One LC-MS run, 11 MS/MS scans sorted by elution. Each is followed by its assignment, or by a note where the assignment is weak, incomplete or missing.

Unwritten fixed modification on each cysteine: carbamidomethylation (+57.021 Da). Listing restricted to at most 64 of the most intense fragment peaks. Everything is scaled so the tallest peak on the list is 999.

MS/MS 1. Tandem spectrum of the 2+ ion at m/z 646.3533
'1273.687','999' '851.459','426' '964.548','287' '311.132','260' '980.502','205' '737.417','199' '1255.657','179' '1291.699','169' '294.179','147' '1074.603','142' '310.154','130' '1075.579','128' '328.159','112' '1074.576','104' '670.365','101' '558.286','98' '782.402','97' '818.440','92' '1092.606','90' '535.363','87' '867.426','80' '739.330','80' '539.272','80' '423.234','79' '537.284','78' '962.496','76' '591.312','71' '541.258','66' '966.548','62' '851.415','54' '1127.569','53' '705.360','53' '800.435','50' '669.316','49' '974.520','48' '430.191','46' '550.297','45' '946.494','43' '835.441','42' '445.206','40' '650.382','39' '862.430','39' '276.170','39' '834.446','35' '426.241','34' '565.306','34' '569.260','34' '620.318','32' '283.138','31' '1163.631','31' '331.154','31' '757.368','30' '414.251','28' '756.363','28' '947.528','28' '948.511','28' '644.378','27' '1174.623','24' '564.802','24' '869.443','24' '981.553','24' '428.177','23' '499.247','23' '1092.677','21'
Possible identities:
* QAQLNSDKLFK, 99%
Modified residues: none
Intensity explained: 51%
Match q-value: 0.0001
Order taken from the database: K8-L9, F10-K11
Annotation:
'1273.687','999'(?) '851.459','426'(y7) '964.548','287'(y8) '311.132','260'(b3-NH3) '980.502','205'(b9-H2O) '737.417','199'(y6) '1255.657','179'(?) '1291.699','169'(prec) '294.179','147'(y2) '1074.603','142'(y9-H2O) '310.154','130'(b3-H2O) '1075.579','128'(y9-NH3) '328.159','112'(b3) '1074.576','104'(?) '670.365','101'(?) '558.286','98'(?) '782.402','97'(?) '818.440','92'(?) '1092.606','90'(y9) '535.363','87'(y4) '867.426','80'(b8-H2O) '739.330','80'(b7-H2O) '539.272','80'(?) '423.234','79'(b4-H2O) '537.284','78'(b5-H2O) '962.496','76'(?) '591.312','71'(?) '541.258','66'(?) '966.548','62'(?) '851.415','54'(?) '1127.569','53'(b10-H2O) '705.360','53'(?) '800.435','50'(?) '669.316','49'(?) '974.520','48'(?) '430.191','46'(internal LNSD) '550.297','45'(?) '946.494','43'(?) '835.441','42'(?) '445.206','40'(internal NSDK) '650.382','39'(y5) '862.430','39'(?) '276.170','39'(y2-H2O) '834.446','35'(y7-NH3) '426.241','34'(y7++) '565.306','34'(?) '569.260','34'(?) '620.318','32'(?) '283.138','31'(?) '1163.631','31'(y10) '331.154','31'(?) '757.368','30'(?) '414.251','28'(?) '756.363','28'(?) '947.528','28'(y8-NH3) '948.511','28'(?) '644.378','27'(?) '1174.623','24'(?) '564.802','24'(?) '869.443','24'(?) '981.553','24'(?) '428.177','23'(?) '499.247','23'(?) '1092.677','21'(?)

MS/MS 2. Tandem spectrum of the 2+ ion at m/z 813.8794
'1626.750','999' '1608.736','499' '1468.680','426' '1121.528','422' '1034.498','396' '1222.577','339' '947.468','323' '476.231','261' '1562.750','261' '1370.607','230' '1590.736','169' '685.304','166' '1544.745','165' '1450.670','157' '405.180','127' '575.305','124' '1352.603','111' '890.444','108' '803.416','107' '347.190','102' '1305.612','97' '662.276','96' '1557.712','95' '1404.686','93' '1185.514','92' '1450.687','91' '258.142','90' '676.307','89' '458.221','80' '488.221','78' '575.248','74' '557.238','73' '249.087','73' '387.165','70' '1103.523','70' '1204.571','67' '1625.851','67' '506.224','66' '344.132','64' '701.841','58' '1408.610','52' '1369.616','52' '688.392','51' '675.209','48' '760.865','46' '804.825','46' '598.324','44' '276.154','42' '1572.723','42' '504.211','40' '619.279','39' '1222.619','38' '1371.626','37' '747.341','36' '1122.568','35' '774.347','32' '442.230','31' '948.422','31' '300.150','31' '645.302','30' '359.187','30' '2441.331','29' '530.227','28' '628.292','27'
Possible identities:
* ASVM(ox)TSSGSDLVEAEK, 99%
Modified residues: oxidation on M4
Intensity explained: 67%
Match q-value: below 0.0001
Order taken from the database: A1-S2, E15-K16
Annotation:
'1626.750','999'(prec) '1608.736','499'(?) '1468.680','426'(y14) '1121.528','422'(y11) '1034.498','396'(y10) '1222.577','339'(y12) '947.468','323'(y9) '476.231','261'(y4) '1562.750','261'(?) '1370.607','230'(?) '1590.736','169'(?) '685.304','166'(y13++) '1544.745','165'(?) '1450.670','157'(y14-H2O) '405.180','127'(b4) '575.305','124'(y5) '1352.603','111'(y13-NH3) '890.444','108'(y8) '803.416','107'(y7) '347.190','102'(y3) '1305.612','97'(y13-CH4SO) '662.276','96'(b7-H2O) '1557.712','95'(?) '1404.686','93'(y14-CH4SO) '1185.514','92'(?) '1450.687','91'(?) '258.142','90'(b3) '676.307','89'(y13-H2O++) '458.221','80'(y4-H2O) '488.221','78'(b5-H2O) '575.248','74'(b6-H2O) '557.238','73'(?) '249.087','73'(?) '387.165','70'(b4-H2O) '1103.523','70'(y11-H2O) '1204.571','67'(y12-H2O) '1625.851','67'(?) '506.224','66'(b5) '344.132','64'(?) '701.841','58'(?) '1408.610','52'(?) '1369.616','52'(y13) '688.392','51'(y6) '675.209','48'(?) '760.865','46'(?) '804.825','46'(?) '598.324','44'(?) '276.154','42'(y2) '1572.723','42'(?) '504.211','40'(?) '619.279','39'(?) '1222.619','38'(?) '1371.626','37'(?) '747.341','36'(?) '1122.568','35'(?) '774.347','32'(?) '442.230','31'(b5-CH4SO) '948.422','31'(?) '300.150','31'(?) '645.302','30'(?) '359.187','30'(?) '2441.331','29'(?) '530.227','28'(?) '628.292','27'(?)

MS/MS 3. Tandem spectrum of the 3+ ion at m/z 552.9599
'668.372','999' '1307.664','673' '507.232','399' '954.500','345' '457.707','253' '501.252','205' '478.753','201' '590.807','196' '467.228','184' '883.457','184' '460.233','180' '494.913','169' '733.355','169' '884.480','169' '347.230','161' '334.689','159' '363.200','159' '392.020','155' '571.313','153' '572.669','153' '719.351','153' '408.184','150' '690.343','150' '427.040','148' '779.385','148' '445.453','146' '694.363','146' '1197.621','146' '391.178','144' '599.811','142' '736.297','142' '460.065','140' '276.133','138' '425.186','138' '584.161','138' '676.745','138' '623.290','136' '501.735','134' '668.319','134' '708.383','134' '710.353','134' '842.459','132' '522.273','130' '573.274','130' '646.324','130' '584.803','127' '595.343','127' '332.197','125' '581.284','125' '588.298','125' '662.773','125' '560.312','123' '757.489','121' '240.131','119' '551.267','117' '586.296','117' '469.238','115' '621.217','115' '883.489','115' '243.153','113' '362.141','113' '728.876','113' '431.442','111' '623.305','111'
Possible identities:
* AIFQSGVANTPSHSIK, 90%
Modified residues: none
Intensity explained: 32%
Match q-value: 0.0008
Order taken from the database: A1-F3, S5-V7, N9-T10, S12-H13, S14-K16
Annotation:
'668.372','999'(y6) '1307.664','673'(y13-H2O) '507.232','399'(?) '954.500','345'(y9) '457.707','253'(?) '501.252','205'(?) '478.753','201'(?) '590.807','196'(y12-NH3++) '467.228','184'(?) '883.457','184'(y8) '460.233','180'(?) '494.913','169'(?) '733.355','169'(?) '884.480','169'(?) '347.230','161'(y3) '334.689','159'(y6++) '363.200','159'(?) '392.020','155'(?) '571.313','153'(y5) '572.669','153'(?) '719.351','153'(?) '408.184','150'(?) '690.343','150'(b14-H2O++) '427.040','148'(?) '779.385','148'(?) '445.453','146'(?) '694.363','146'(?) '1197.621','146'(y12) '391.178','144'(?) '599.811','142'(?) '736.297','142'(?) '460.065','140'(?) '276.133','138'(?) '425.186','138'(?) '584.161','138'(?) '676.745','138'(?) '623.290','136'(?) '501.735','134'(?) '668.319','134'(?) '708.383','134'(?) '710.353','134'(?) '842.459','132'(?) '522.273','130'(?) '573.274','130'(?) '646.324','130'(?) '584.803','127'(?) '595.343','127'(?) '332.197','125'(b3) '581.284','125'(?) '588.298','125'(?) '662.773','125'(?) '560.312','123'(?) '757.489','121'(?) '240.131','119'(?) '551.267','117'(?) '586.296','117'(b6-H2O) '469.238','115'(y9-NH3++) '621.217','115'(?) '883.489','115'(?) '243.153','113'(?) '362.141','113'(?) '728.876','113'(?) '431.442','111'(?) '623.305','111'(?)

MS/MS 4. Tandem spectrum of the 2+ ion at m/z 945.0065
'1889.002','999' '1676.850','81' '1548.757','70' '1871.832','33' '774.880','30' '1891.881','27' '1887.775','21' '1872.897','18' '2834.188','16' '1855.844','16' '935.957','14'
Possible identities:
* LVKPGDSVTLNSGLTEMK, 60%
* none of these, 40%
Annotation:
'1889.002','999'(prec) '1676.850','81'(y16) '1548.757','70'(y15) '1871.832','33'(?) '774.880','30'(y15++) '1891.881','27'(?) '1887.775','21'(?) '1872.897','18'(?) '2834.188','16'(?) '1855.844','16'(?) '935.957','14'(?)

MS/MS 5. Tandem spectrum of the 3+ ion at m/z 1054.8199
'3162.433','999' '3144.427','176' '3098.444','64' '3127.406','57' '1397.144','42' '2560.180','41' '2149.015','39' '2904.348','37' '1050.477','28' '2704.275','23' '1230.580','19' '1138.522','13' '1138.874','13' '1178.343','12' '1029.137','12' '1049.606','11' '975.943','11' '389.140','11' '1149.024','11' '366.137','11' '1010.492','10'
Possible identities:
* EEISGSTYFTVHTPM(ox)DQYTACGGKPLEK, 60%
* none of these, 40%
Annotation:
'3162.433','999'(prec) '3144.427','176'(?) '3098.444','64'(?) '3127.406','57'(?) '1397.144','42'(?) '2560.180','41'(y22) '2149.015','39'(y19) '2904.348','37'(y26) '1050.477','28'(?) '2704.275','23'(y24) '1230.580','19'(?) '1138.522','13'(?) '1138.874','13'(?) '1178.343','12'(?) '1029.137','12'(?) '1049.606','11'(?) '975.943','11'(?) '389.140','11'(?) '1149.024','11'(?) '366.137','11'(?) '1010.492','10'(?)

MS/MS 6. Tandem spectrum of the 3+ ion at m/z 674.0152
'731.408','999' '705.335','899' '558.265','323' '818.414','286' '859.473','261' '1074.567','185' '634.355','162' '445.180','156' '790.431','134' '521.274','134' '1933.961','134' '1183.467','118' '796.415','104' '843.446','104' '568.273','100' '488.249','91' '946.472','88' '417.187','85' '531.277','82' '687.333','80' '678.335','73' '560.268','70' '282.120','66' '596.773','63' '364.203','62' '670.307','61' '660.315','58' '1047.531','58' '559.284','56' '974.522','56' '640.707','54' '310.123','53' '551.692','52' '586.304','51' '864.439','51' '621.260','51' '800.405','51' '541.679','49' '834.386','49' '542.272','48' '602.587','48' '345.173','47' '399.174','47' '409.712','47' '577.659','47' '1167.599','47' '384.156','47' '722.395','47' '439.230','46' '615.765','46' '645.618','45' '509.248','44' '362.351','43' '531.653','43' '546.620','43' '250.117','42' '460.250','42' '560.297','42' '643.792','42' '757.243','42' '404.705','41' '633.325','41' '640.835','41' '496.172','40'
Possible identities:
* HSGYIFIQTNQPIYNPK, 99%
Modified residues: none
Intensity explained: 59%
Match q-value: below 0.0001
Order taken from the database: H1-G3, Y14-K17
Annotation:
'731.408','999'(y6) '705.335','899'(b6) '558.265','323'(b5) '818.414','286'(b7) '859.473','261'(y7) '1074.567','185'(y9) '634.355','162'(y5) '445.180','156'(b4) '790.431','134'(?) '521.274','134'(y4) '1933.961','134'(?) '1183.467','118'(?) '796.415','104'(?) '843.446','104'(?) '568.273','100'(?) '488.249','91'(internal PIYN) '946.472','88'(b8) '417.187','85'(a4) '531.277','82'(?) '687.333','80'(b6-H2O) '678.335','73'(?) '560.268','70'(?) '282.120','66'(b3) '596.773','63'(?) '364.203','62'(?) '670.307','61'(?) '660.315','58'(?) '1047.531','58'(b9) '559.284','56'(?) '974.522','56'(?) '640.707','54'(?) '310.123','53'(?) '551.692','52'(?) '586.304','51'(?) '864.439','51'(?) '621.260','51'(?) '800.405','51'(b7-H2O) '541.679','49'(?) '834.386','49'(?) '542.272','48'(?) '602.587','48'(?) '345.173','47'(?) '399.174','47'(?) '409.712','47'(b7++) '577.659','47'(?) '1167.599','47'(?) '384.156','47'(?) '722.395','47'(?) '439.230','46'(?) '615.765','46'(?) '645.618','45'(?) '509.248','44'(?) '362.351','43'(?) '531.653','43'(?) '546.620','43'(?) '250.117','42'(?) '460.250','42'(?) '560.297','42'(?) '643.792','42'(?) '757.243','42'(?) '404.705','41'(?) '633.325','41'(?) '640.835','41'(?) '496.172','40'(?)

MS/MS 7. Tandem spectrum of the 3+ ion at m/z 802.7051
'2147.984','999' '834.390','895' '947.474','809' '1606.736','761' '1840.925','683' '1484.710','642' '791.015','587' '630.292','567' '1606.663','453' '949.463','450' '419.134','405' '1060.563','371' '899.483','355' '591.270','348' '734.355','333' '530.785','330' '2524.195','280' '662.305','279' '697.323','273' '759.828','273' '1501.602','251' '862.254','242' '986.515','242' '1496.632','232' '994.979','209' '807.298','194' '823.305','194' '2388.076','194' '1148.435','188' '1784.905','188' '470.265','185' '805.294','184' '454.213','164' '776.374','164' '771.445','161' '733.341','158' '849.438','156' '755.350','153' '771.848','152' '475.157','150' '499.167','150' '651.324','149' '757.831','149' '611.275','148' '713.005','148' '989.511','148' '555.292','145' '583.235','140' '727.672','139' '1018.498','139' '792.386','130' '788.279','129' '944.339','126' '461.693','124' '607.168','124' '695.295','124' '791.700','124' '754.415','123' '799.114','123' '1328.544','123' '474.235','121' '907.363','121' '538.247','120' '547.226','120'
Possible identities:
* GSNCM(ox)GSLVSSSYILTAAHCFK, 99%
Modified residues: oxidation on M5
Intensity explained: 41%
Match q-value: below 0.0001
Order taken from the database: G1-N3, G6-L8, S10-Y13, C20-K22
Annotation:
'2147.984','999'(y19) '834.390','895'(y7) '947.474','809'(y8) '1606.736','761'(?) '1840.925','683'(y17) '1484.710','642'(y13) '791.015','587'(?) '630.292','567'(?) '1606.663','453'(?) '949.463','450'(?) '419.134','405'(b4) '1060.563','371'(y9) '899.483','355'(?) '591.270','348'(y4) '734.355','333'(y13-NH3++) '530.785','330'(y9++) '2524.195','280'(?) '662.305','279'(y5) '697.323','273'(?) '759.828','273'(?) '1501.602','251'(?) '862.254','242'(?) '986.515','242'(?) '1496.632','232'(?) '994.979','209'(?) '807.298','194'(?) '823.305','194'(b8) '2388.076','194'(?) '1148.435','188'(?) '1784.905','188'(?) '470.265','185'(?) '805.294','184'(b8-H2O) '454.213','164'(y3) '776.374','164'(?) '771.445','161'(?) '733.341','158'(y6) '849.438','156'(?) '755.350','153'(?) '771.848','152'(?) '475.157','150'(?) '499.167','150'(?) '651.324','149'(?) '757.831','149'(?) '611.275','148'(?) '713.005','148'(?) '989.511','148'(?) '555.292','145'(?) '583.235','140'(?) '727.672','139'(?) '1018.498','139'(?) '792.386','130'(y14++) '788.279','129'(?) '944.339','126'(?) '461.693','124'(?) '607.168','124'(?) '695.295','124'(?) '791.700','124'(?) '754.415','123'(?) '799.114','123'(?) '1328.544','123'(?) '474.235','121'(y8++) '907.363','121'(?) '538.247','120'(?) '547.226','120'(?)

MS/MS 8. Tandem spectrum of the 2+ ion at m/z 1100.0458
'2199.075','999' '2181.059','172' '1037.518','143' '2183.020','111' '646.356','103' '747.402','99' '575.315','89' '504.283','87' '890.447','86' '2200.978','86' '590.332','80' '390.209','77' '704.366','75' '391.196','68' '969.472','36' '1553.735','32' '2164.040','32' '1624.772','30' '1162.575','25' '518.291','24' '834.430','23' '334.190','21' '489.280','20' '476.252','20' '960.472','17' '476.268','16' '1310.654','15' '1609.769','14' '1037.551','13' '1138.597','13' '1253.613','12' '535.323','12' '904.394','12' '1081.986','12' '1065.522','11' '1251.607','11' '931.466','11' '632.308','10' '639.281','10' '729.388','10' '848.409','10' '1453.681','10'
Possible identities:
* YVQLAATSNDVFWNTVGSAR, 99%
Modified residues: none
Intensity explained: 76%
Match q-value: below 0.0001
Order taken from the database: Y1-Q3, D10-V11, G17-R20
Annotation:
'2199.075','999'(prec) '2181.059','172'(?) '1037.518','143'(y9) '2183.020','111'(?) '646.356','103'(b6) '747.402','99'(b7) '575.315','89'(b5) '504.283','87'(b4) '890.447','86'(y8) '2200.978','86'(?) '590.332','80'(y6) '390.209','77'(y4) '704.366','75'(y7) '391.196','68'(b3) '969.472','36'(?) '1553.735','32'(y14) '2164.040','32'(?) '1624.772','30'(y15) '1162.575','25'(b11) '518.291','24'(?) '834.430','23'(b8) '334.190','21'(?) '489.280','20'(y5) '476.252','20'(?) '960.472','17'(y18-NH3++) '476.268','16'(?) '1310.654','15'(?) '1609.769','14'(b14) '1037.551','13'(?) '1138.597','13'(?) '1253.613','12'(?) '535.323','12'(?) '904.394','12'(?) '1081.986','12'(?) '1065.522','11'(?) '1251.607','11'(y11) '931.466','11'(?) '632.308','10'(?) '639.281','10'(?) '729.388','10'(b7-H2O) '848.409','10'(y16++) '1453.681','10'(?)

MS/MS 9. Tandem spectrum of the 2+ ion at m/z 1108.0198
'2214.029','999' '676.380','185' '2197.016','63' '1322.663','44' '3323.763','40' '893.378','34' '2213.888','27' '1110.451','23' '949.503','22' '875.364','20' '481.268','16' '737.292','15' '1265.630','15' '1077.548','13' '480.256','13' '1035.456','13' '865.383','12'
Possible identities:
* VNEFSCGVGSTQCIPVFWK, 90%
Modified residues: only the fixed ones
Intensity explained: 24%
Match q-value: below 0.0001
Order taken from the database: V1-C6, G7-V8, S10-T11, C13-I14, P15-V16, F17-K19
Annotation:
'2214.029','999'(?) '676.380','185'(y5) '2197.016','63'(?) '1322.663','44'(y11) '3323.763','40'(?) '893.378','34'(b8) '2213.888','27'(?) '1110.451','23'(?) '949.503','22'(y7) '875.364','20'(b8-H2O) '481.268','16'(?) '737.292','15'(b6) '1265.630','15'(y10) '1077.548','13'(y8) '480.256','13'(y3) '1035.456','13'(?) '865.383','12'(a8)

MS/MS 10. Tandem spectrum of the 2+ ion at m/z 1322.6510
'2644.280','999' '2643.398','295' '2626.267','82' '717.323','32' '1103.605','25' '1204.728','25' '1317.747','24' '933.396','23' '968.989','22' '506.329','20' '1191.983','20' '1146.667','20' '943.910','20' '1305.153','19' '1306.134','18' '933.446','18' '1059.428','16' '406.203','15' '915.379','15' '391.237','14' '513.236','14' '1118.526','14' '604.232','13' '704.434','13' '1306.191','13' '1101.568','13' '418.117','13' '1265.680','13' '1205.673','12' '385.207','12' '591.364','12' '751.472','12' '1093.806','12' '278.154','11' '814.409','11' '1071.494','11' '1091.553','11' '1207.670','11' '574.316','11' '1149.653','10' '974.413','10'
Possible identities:
* DGCTAVIDTGSSYITGPASSISILMK, 90%
Modified residues: only the fixed ones
Intensity explained: 61%
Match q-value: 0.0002
Order taken from the database: D1-V6, D8-T9, G10-Y13, I14-T15, G16-S20, S22-I23, M25-K26
Annotation:
'2644.280','999'(prec) '2643.398','295'(?) '2626.267','82'(?) '717.323','32'(b7) '1103.605','25'(y11) '1204.728','25'(?) '1317.747','24'(y13) '933.396','23'(b9) '968.989','22'(?) '506.329','20'(?) '1191.983','20'(?) '1146.667','20'(?) '943.910','20'(?) '1305.153','19'(?) '1306.134','18'(?) '933.446','18'(?) '1059.428','16'(b11-H2O) '406.203','15'(?) '915.379','15'(b9-H2O) '391.237','14'(y3) '513.236','14'(?) '1118.526','14'(?) '604.232','13'(b6) '704.434','13'(y6) '1306.191','13'(?) '1101.568','13'(?) '418.117','13'(?) '1265.680','13'(?) '1205.673','12'(?) '385.207','12'(?) '591.364','12'(y5) '751.472','12'(?) '1093.806','12'(?) '278.154','11'(y2) '814.409','11'(?) '1071.494','11'(?) '1091.553','11'(?) '1207.670','11'(?) '574.316','11'(y5-NH3) '1149.653','10'(?) '974.413','10'(?)

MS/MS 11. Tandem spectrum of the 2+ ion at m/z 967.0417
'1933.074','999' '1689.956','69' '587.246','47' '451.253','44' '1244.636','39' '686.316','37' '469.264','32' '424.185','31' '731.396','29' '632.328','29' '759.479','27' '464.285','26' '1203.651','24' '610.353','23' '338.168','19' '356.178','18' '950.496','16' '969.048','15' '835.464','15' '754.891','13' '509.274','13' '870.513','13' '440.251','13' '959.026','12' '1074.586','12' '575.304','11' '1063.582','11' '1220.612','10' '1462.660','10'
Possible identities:
* KDPVGLFLLDNIVTNFK, 90%
Modified residues: none
Intensity explained: 71%
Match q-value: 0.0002
Order taken from the database: K1-D2, P3-V4, G5-L6, F7-L8, N11-V13, T14-K17
Annotation:
'1933.074','999'(prec) '1689.956','69'(y15) '587.246','47'(?) '451.253','44'(?) '1244.636','39'(?) '686.316','37'(?) '469.264','32'(?) '424.185','31'(?) '731.396','29'(?) '632.328','29'(?) '759.479','27'(?) '464.285','26'(?) '1203.651','24'(?) '610.353','23'(b6) '338.168','19'(?) '356.178','18'(?) '950.496','16'(y8) '969.048','15'(?) '835.464','15'(y7) '754.891','13'(?) '509.274','13'(y4) '870.513','13'(b8) '440.251','13'(b4) '959.026','12'(?) '1074.586','12'(?) '575.304','11'(?) '1063.582','11'(y9) '1220.612','10'(?) '1462.660','10'(?)

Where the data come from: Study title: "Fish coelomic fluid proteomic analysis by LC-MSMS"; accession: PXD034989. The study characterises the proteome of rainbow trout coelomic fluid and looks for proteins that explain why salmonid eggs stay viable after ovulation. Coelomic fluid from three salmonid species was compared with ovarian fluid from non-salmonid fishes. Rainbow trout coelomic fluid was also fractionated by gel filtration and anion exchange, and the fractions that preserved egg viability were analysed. Protein digestion was performed with trypsin. Data acquired on timsTOF Pro.